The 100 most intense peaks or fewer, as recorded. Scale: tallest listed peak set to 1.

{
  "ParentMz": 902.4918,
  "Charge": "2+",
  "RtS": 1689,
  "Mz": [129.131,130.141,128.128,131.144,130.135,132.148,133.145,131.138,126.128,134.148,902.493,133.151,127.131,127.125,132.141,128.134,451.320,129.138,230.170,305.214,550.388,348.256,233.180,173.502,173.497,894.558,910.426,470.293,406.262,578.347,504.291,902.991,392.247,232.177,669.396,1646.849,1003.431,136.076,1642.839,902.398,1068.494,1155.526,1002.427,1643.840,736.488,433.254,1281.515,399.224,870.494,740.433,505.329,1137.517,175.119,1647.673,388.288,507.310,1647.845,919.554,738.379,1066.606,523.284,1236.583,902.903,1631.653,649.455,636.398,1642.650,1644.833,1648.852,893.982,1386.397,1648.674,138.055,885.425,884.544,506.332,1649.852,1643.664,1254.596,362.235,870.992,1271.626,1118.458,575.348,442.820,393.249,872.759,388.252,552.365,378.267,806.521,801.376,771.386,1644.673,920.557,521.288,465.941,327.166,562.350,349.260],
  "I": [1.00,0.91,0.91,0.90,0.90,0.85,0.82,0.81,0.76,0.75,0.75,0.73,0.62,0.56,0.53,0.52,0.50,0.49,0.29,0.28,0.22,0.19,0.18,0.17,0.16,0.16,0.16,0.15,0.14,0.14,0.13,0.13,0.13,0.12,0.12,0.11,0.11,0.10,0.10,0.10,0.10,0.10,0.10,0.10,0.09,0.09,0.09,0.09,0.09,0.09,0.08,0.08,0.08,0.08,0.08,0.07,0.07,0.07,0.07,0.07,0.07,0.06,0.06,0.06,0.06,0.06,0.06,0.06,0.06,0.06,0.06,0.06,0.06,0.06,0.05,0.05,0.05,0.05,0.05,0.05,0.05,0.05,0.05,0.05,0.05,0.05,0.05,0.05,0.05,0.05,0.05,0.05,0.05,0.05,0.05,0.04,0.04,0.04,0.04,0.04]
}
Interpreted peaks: 451.320 is y1, 550.388 is y2, 649.455 is y3, 736.488 is y4, 894.558 is y6, 1066.606 is y8, 406.262 is b1, 507.310 is b2, 578.347 is b3, 738.379 is b4, 910.426 is b6, 1068.494 is b8, 1155.526 is b9, 1254.596 is b10, 1137.517 is b9-H2O, 1236.583 is b10-H2O, 378.267 is a1, 893.982 is p-NH3 2+, 902.493 is p 2+, 305.214 is cleaved tag, 126.128 is reporter, 127.125 is reporter, 127.131 is reporter, 128.128 is reporter, 128.134 is reporter, 129.131 is reporter, 129.138 is reporter, 130.135 is reporter, 130.141 is reporter, 131.138 is reporter, 131.144 is reporter, 132.141 is reporter, 132.148 is reporter, 133.145 is reporter, 133.151 is reporter, 134.148 is reporter, 902.991 is p 2+ isotope
Candidates:
1) [TMTpro]-TTAC[Carbamidomethyl]GDSASVVK[TMTpro], probability 0.99
Precursor mass error: -0.2 ppm | Intensity explained: 75% | Bonds covered: 9 of 11 | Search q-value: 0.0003 | Order not fixed by the main ion series: G5-D6, S7-A8

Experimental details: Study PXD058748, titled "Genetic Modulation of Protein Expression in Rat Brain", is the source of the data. Species: Rattus norvegicus. Proteins were cut into peptides with trypsin. Tandem mass spectra were obtained on Orbitrap Fusion by means of HCD fragmentation.